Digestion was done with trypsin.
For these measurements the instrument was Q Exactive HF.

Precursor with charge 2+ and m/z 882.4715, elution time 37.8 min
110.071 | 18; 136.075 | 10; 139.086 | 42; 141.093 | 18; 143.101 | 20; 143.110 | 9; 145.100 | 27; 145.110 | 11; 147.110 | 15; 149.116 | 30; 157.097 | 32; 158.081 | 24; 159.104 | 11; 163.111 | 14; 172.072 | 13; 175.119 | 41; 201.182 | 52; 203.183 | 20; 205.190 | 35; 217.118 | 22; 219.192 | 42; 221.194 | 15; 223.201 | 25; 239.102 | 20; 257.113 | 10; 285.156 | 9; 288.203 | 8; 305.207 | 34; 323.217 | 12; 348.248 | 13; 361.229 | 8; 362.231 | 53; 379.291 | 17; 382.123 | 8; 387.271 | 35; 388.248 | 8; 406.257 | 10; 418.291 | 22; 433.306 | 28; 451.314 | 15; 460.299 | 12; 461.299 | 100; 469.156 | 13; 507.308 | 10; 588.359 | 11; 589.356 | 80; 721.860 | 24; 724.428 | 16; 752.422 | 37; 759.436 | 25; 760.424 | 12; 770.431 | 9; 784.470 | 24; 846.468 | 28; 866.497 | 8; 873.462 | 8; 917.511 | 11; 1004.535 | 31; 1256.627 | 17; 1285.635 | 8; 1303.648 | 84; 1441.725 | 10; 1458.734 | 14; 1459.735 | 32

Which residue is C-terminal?
Arginine, symbol R.

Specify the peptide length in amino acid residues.
It contains 14 residues.

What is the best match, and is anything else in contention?
(itraq8)-RPSDSASGISDVLR
Confidence in the match: 0.90

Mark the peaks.
y1+ = 175.119 | y2+ = 288.203 | y3+ = 387.271 | y7+ = 759.436 | y8+ = 846.468 | y9+ = 917.511 | y10+ = 1004.535 | y13+ = 1303.648 | b4+ = 760.424 | y13-H2O+ = 1285.635 | b12-NH3+ = 1459.735

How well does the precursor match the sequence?
Calculated m/z 882.4813 implies an error of -11.1 ppm.